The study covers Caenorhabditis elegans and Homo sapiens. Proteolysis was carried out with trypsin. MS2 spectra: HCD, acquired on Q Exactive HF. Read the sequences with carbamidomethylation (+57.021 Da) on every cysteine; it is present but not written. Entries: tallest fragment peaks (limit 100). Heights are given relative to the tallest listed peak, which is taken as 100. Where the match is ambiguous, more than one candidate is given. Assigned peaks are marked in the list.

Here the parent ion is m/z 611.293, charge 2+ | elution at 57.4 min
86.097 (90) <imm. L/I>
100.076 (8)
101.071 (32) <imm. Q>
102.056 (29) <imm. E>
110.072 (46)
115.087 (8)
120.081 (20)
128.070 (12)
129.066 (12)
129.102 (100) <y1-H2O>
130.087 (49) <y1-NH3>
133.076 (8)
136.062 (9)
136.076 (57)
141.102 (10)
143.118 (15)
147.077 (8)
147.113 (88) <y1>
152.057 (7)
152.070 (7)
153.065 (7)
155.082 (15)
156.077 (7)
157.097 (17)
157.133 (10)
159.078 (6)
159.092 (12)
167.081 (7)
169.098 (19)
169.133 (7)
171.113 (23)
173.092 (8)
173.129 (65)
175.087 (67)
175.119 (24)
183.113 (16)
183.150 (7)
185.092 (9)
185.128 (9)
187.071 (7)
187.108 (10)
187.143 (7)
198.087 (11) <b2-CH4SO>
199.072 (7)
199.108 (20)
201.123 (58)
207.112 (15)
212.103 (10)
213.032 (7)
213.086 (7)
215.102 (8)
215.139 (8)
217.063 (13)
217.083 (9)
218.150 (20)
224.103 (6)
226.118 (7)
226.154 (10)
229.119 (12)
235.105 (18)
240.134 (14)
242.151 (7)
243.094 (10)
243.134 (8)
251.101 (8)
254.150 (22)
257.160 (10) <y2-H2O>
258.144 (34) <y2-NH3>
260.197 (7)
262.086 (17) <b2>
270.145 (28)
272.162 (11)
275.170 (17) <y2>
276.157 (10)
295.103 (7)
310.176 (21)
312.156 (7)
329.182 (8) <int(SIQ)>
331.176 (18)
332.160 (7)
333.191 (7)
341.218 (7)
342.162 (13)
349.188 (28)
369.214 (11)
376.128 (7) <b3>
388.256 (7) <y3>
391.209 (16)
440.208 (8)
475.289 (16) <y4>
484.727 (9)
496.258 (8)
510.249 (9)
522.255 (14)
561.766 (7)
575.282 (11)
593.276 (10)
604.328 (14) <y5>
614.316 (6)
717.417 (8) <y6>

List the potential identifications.
M(ox)NNELESIQK
Confidence: almost certain

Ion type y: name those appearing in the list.
y1, y2, y3, y4, y5 and y6.

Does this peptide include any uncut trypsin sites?
Count: 0.

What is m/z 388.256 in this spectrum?
Identity of m/z 388.256: y3 - the last 3 residues (IQK), charge 1+.

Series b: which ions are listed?
b2 and b3.